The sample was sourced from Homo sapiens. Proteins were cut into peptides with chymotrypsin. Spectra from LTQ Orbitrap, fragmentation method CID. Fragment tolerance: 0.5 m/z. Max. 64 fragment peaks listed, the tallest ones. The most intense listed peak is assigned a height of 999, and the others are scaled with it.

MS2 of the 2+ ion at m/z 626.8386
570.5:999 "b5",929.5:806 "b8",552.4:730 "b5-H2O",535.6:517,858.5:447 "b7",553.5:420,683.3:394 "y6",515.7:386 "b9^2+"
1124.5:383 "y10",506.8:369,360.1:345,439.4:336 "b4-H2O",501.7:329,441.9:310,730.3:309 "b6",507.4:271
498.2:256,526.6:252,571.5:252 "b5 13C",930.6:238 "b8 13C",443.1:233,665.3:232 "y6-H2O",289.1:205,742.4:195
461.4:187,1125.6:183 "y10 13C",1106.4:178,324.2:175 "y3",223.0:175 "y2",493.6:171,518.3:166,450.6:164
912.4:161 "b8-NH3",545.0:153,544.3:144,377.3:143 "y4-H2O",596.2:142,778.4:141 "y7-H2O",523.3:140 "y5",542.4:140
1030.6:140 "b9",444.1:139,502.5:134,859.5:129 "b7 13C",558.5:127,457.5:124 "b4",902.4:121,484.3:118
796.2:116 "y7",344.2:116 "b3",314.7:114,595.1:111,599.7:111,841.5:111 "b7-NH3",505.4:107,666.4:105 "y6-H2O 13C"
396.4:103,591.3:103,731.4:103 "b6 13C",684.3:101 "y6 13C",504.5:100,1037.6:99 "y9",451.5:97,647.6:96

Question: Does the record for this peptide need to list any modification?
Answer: Yes, the peptide is modified: carbamidomethylation on C6.

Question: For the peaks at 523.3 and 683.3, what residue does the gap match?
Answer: Difference 160.0, in line with cysteine (C) with carbamidomethylation (residue mass 160.0).

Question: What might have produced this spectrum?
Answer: KSKLIC(cam)QATGF
Estimated confidence: confident

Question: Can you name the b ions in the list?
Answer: b3, b4, b5, b6, b7, b8 and b9.

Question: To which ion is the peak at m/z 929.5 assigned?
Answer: The ion observed at m/z 929.5 is b8. It represents the first 8 residues (KSKLICQA), charge 1+.